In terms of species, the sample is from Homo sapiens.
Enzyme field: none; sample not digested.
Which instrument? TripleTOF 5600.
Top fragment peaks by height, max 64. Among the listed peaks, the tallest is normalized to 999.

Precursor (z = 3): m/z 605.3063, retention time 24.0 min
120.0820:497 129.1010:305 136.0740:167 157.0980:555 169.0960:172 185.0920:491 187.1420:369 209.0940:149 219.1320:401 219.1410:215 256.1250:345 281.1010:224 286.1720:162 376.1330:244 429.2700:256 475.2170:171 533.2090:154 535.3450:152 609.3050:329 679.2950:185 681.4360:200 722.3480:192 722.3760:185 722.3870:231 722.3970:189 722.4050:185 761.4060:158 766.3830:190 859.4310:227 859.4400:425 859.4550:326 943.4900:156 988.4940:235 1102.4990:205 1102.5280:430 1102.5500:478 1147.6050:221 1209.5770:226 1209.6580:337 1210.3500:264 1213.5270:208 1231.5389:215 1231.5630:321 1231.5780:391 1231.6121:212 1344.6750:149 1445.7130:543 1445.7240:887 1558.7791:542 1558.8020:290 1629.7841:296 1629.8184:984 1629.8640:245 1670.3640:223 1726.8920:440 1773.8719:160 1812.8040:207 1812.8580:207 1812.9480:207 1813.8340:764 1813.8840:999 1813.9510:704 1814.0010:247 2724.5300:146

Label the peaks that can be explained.
- 609.3050: y(5)
- 722.3870: y(6)
- 859.4400: y(7)
- 988.4940: y(8)
- 1102.5280: y(9)
- 1231.5630: y(10)
- 1344.6750: y(11)
- 1445.7130: y(12)
- 1558.7791: y(13)
- 1629.8184: y(14)
- 1726.8920: y(15)
- 185.0920: b(2)
- 256.1250: b(3)
- 1213.5270: y(10)-H2O
- 157.0980: a(2)
- 286.1720: int. ALT
- 120.0820: immonium F

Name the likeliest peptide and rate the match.
1. SPALTIENEHIRATFD, 0.99

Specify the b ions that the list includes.
b2 and b3.

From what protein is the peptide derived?
Lysosomal alpha-mannosidase (MAN2B1, O00754), residues 602 to 617.